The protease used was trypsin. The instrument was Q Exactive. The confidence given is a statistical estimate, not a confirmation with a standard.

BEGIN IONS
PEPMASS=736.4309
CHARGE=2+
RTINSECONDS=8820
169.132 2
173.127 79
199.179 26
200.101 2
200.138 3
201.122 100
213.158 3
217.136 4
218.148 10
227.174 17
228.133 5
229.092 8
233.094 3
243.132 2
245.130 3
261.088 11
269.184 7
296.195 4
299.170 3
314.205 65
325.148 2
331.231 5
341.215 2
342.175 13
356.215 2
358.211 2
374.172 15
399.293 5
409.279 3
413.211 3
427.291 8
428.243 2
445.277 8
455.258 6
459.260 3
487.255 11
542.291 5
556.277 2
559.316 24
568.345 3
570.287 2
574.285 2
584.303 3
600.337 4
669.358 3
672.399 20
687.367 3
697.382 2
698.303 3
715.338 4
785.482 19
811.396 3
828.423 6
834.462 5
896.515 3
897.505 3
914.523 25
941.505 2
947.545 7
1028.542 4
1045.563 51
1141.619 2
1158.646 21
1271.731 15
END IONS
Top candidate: TVLIMELINNIAK
Match probability: 0.99
PTMs: none
Calculated monoisotopic mass: 1470.8480 Da
Error: -0.5 ppm
Explained intensity: 91%
Cleavages seen: 10 of 12
Neutral mass: 1470.847 Da
Order taken from the database: T1-V2, A12-K13
Annotated peaks: 173.127 = a2, 199.179 = int LI-CO, 200.138 = y2-H2O, 201.122 = b2, 213.158 = int VL, 217.136 = int IM-CO, 218.148 = y2, 227.174 = int LI, 228.133 = int IN, 229.092 = int NN, 233.094 = int ME-CO, 243.132 = int EL, 245.130 = int IM, 261.088 = int ME, 296.195 = b3-H2O, 299.170 = int NIA, 314.205 = b3, 331.231 = y3, 341.215 = int LIN, 342.175 = int INN, 356.215 = int ELI, 358.211 = int LIM, 374.172 = int IME, 399.293 = a4, 409.279 = b4-H2O, 413.211 = int NNIA, 427.291 = b4, 428.243 = y4-NH3, 445.277 = y4, 455.258 = int LINN, 487.255 = int LIME, 542.291 = y5-NH3, 559.316 = y5, 669.358 = b6-H2O, 672.399 = y6, 687.367 = b6, 785.482 = y7, 896.515 = y8-H2O, 897.505 = y8-NH3, 914.523 = y8, 1028.542 = y9-NH3, 1045.563 = y9, 1141.619 = b10, 1158.646 = y10, 1271.731 = y11